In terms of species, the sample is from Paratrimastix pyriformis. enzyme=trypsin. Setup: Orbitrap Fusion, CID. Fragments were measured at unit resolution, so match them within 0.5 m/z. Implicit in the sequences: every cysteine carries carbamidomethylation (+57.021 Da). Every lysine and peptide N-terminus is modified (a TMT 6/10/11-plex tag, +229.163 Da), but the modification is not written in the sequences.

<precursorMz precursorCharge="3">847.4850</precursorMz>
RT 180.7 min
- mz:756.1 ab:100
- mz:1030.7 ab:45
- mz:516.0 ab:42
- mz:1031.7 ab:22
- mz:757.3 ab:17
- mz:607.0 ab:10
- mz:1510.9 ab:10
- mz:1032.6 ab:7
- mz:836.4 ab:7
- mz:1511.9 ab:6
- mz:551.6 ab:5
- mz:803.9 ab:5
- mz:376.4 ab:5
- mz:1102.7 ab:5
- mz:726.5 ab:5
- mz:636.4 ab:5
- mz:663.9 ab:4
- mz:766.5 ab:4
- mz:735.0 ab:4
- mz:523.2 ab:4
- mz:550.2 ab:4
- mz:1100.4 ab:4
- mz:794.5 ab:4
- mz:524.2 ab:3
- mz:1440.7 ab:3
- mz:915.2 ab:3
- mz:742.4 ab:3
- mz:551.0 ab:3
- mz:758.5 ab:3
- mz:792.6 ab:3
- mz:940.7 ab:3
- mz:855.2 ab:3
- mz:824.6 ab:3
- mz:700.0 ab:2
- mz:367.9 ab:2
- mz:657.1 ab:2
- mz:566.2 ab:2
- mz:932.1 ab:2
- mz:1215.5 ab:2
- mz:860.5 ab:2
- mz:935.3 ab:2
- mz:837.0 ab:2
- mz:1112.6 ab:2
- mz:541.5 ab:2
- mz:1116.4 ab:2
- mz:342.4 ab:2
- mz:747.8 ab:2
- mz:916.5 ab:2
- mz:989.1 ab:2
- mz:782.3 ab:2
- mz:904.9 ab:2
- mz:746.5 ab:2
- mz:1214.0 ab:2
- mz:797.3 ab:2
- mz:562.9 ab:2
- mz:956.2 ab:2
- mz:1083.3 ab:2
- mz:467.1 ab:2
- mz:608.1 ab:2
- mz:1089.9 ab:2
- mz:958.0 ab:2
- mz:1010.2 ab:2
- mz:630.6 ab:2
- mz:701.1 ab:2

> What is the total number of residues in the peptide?
The peptide has 19 residues.

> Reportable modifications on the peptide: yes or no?
No, there is none to report.

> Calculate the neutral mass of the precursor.
2539.433 Da, obtained as 3 × (m/z − 1.00728).

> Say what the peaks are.
y_1 376.4
y_3 636.4
y_7 1030.7
y_7++ 516.0
b_5 742.4
b_9++ 607.0
b_12 1510.9
b_12++ 756.1
y_6-NH3 916.5
y_7 isotope 1031.7
b_12 isotope 1511.9

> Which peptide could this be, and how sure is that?
QAEAILDELLNAPPAELFK - 99%

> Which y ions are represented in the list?
y1, y3 and y7.